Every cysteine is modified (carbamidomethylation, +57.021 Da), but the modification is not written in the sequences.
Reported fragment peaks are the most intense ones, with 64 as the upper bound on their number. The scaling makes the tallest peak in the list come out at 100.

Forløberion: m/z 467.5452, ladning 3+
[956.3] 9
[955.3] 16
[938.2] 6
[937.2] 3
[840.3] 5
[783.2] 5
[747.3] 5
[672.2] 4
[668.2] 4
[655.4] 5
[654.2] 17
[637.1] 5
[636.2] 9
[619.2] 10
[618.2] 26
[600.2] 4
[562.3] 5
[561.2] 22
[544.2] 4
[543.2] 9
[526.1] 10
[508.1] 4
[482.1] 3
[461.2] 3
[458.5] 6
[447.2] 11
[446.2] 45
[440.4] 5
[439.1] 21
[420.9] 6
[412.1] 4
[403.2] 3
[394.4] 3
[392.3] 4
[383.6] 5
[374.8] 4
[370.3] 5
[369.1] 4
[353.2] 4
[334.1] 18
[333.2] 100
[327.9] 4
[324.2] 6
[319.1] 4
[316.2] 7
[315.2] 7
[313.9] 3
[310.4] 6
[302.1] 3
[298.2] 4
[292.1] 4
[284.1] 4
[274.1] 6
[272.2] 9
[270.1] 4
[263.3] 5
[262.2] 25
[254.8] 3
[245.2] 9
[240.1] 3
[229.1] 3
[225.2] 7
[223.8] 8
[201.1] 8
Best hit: DWHSQEGDIASR (99%)
Mods: none
Elemental formula: C58H85N19O22
Calculated mass: 1399.6117 Da
Matched intensity: 66%
Bonds covered: 9 of 11
Protein's organism: Bacillus subtilis
Residues the ladder does not order: D1-W2, S11-R12
Annotated peaks: 223.8 y4²⁺, 245.2 y2-NH3, 262.2 y2, 274.1 a2, 302.1 b2, 333.2 y3, 439.1 b3, 446.2 y4, 447.2 y4 iso1, 526.1 b4, 543.2 y5-H2O, 561.2 y5, 562.3 y5 iso1, 618.2 y6, 619.2 y6 iso1, 636.2 b5-H2O, 654.2 b5, 655.4 b5 iso1, 747.3 y7, 783.2 b6, 840.3 b7, 937.2 b8-H2O, 955.3 b8, 956.3 b8 iso1

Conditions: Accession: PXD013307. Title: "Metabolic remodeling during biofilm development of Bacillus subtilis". The biological material was derived from Bacillus subtilis subsp. subtilis NCIB 3610 = ATCC 6051 = DSM 10. Sample conditions: strain: NCIB 3610; material: pellicle biofilm cells; time: 28 h. The digestion used trypsin. Fragmentation used: HCD. Fragment tolerance: 0.5 m/z.